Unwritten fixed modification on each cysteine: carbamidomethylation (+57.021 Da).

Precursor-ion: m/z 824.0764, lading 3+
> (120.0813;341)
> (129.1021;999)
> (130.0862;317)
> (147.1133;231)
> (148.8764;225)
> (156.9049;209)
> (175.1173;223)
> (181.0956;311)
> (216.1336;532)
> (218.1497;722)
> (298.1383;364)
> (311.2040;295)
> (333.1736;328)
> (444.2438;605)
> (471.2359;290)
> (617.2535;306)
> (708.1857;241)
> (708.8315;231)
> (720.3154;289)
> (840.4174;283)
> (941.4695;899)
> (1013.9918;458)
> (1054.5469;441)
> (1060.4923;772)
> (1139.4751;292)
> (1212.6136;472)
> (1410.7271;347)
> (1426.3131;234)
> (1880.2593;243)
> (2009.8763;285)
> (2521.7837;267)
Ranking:
1. SKLDPAEFGDPTSAITEQHIDAK 90%
Mods: none | Error: +2.0 ppm | Intensity explained: 77% | Bonds covered: 10 of 22 | Source protein: Lipoxygenase (LOC112292633, A9U1H4) | Residues whose order the peaks leave open: S1-K2, L3-D4, P5-D10, P11-T12, S13-A14, E17-I20
Labelled peaks:
* 120.0813 = imm(F)
* 129.1021 = y1-H2O
* 130.0862 = y1-NH3
* 147.1133 = y1
* 216.1336 = b2
* 218.1497 = y2
* 298.1383 = int(PAE)
* 311.2040 = b3-H2O
* 333.1736 = y3
* 444.2438 = b4
* 471.2359 = y8^2+
* 617.2535 = int(PAEFGD)
* 708.8315 = b14^2+
* 840.4174 = y7
* 941.4695 = y8
* 1013.9918 = y19^2+
* 1054.5469 = y9
* 1060.4923 = b10
* 1212.6136 = y11
* 1410.7271 = y13

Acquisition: The biological material was derived from Physcomitrium patens. Conditions of this sample: material: protonema; treatment: low light; mixed genotypes: wild type background (plastid roGFP2 sensor line) and gr1 knockout. Peptides were produced with trypsin as the protease. Mass spectrometer Q Exactive, fragmentation HCD.